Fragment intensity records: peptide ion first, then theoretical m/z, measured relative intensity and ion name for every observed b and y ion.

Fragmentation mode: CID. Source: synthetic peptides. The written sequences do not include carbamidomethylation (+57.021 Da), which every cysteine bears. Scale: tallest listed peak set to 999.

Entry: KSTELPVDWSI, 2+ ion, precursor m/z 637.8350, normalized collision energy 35
```
#1 216.1343: 5 b2
#2 219.1339: 134 y2
#3 280.1579: 1 b5++
#4 317.1819: 3 b3
#5 328.6843: 2 b6++
#6 378.2185: 1 b7++
#7 405.2133: 62 y3
#8 435.7320: 4 b8++
#9 446.2245: 96 b4
#10 520.2402: 82 y4
#11 528.7717: 149 b9++
#12 559.3086: 999 b5
#13 572.2877: 563 b10++
#14 656.3614: 13 b6
#15 716.3614: 951 y6
#16 755.4298: 206 b7
#17 829.4454: 127 y7
#18 870.4567: 162 b8
#19 958.4880: 6 y8
#20 1056.5360: 465 b9
#21 1059.5356: 8 y9
#22 1143.5681: 88 b10
#23 1146.5677: 4 y10
```

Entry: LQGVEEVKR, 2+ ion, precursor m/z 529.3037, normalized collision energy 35
```
#1 175.1190: 70 y1
#2 242.1499: 178 b2
#3 299.1714: 74 b3
#4 303.2139: 35 y2
#5 330.6874: 5 y5++
#6 380.2216: 10 y6++
#7 398.2398: 58 b4
#8 402.2823: 81 y3
#9 408.7323: 190 y7++
#10 442.2478: 8 b8++
#11 472.7616: 197 y8++
#12 656.3250: 21 b6
#13 660.3675: 311 y5
#14 755.3934: 25 b7
#15 759.4359: 82 y6
#16 816.4574: 999 y7
#17 883.4883: 50 b8
#18 944.5160: 18 y8
```

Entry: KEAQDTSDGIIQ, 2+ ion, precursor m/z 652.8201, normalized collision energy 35
```
#1 258.1448: 10 b2
#2 260.1605: 322 y2
#3 329.1819: 18 b3
#4 337.1612: 1 b6++
#5 373.2445: 12 y3
#6 430.2660: 31 y4
#7 438.1907: 3 b8++
#8 457.2405: 45 b4
#9 466.7014: 5 b9++
#10 523.2435: 76 b10++
#11 545.2930: 37 y5
#12 572.2675: 70 b5
#13 579.7855: 241 b11++
#14 632.3250: 79 y6
#15 673.3151: 86 b6
#16 733.3727: 50 y7
#17 760.3472: 59 b7
#18 848.3996: 59 y8
#19 875.3741: 86 b8
#20 932.3956: 36 b9
#21 976.4582: 31 y9
#22 1045.4796: 946 b10
#23 1047.4952: 56 y10
#24 1158.5637: 999 b11
#25 1176.5378: 4 y11
```

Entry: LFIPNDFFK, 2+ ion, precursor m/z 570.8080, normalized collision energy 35
```
#1 261.1598: 474 b2
#2 278.6419: 1 y4++
#3 294.1812: 5 y2
#4 335.6634: 1 y5++
#5 374.2438: 206 b3
#6 384.1898: 17 y6++
#7 440.7318: 198 y7++
#8 441.2496: 198 y3
#9 471.2966: 3 b4
#10 514.2660: 7 y8++
#11 556.2766: 5 y4
#12 585.3395: 1 b5
#13 670.3195: 10 y5
#14 700.3665: 11 b6
#15 767.3723: 999 y6
#16 847.4349: 5 b7
#17 880.4564: 353 y7
#18 994.5033: 8 b8
#19 1027.5248: 12 y8
```

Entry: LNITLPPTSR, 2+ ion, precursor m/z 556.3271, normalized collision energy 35
```
#1 175.1190: 34 y1
#2 228.1343: 464 b2
#3 262.1510: 59 y2
#4 279.1557: 5 y5++
#5 335.6978: 2 y6++
#6 341.2183: 410 b3
#7 363.1987: 30 y3
#8 386.2216: 3 y7++
#9 442.2660: 681 b4
#10 460.2514: 125 y4
#11 499.7851: 27 y9++
#12 652.4028: 28 b6
#13 670.3882: 458 y6
#14 749.4556: 1 b7
#15 771.4359: 999 y7
#16 850.5033: 61 b8
#17 884.5200: 373 y8
#18 937.5353: 28 b9
#19 998.5629: 5 y9
```

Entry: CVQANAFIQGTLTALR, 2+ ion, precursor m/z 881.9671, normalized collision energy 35
```
#1 260.1064: 18 b2
#2 288.2030: 69 y2
#3 359.2401: 166 y3
#4 388.1649: 104 b3
#5 430.2534: 7 y8++
#6 459.2020: 95 b4
#7 460.2878: 361 y4
#8 560.3297: 14 y10++
#9 573.2449: 321 b5
#10 573.3719: 321 y5
#11 644.2820: 266 b6
#12 674.4196: 173 y6
#13 688.3882: 15 y13++
#14 731.4410: 772 y7
#15 752.4175: 364 y14++
#16 791.3505: 194 b7
#17 859.4996: 999 y8
#18 904.4346: 239 b8
#19 972.5837: 590 y9
#20 1032.4932: 278 b9
#21 1089.5146: 78 b10
#22 1119.6521: 686 y10
#23 1190.5623: 416 b11
#24 1190.6892: 416 y11
#25 1303.6464: 130 b12
#26 1304.7321: 373 y12
#27 1375.7692: 228 y13
#28 1404.6940: 133 b13
#29 1475.7311: 73 b14
#30 1503.8278: 80 y14
#31 1588.8152: 98 b15
```

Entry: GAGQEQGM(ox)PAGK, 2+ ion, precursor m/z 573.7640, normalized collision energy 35
```
#1 186.0873: 98 b3
#2 204.1343: 170 y2
#3 275.1714: 39 y3
#4 314.1459: 73 b4
#5 372.2242: 999 y4
#6 443.1885: 155 b5
#7 481.2240: 89 y9++
#8 509.7347: 589 y10++
#9 519.2595: 160 y5
#10 545.2533: 106 y11++
#11 704.3396: 224 y7
#12 775.3040: 451 b8
#13 833.3822: 212 y8
#14 943.3938: 110 b10
#15 1000.4153: 171 b11
#16 1018.4622: 51 y10
```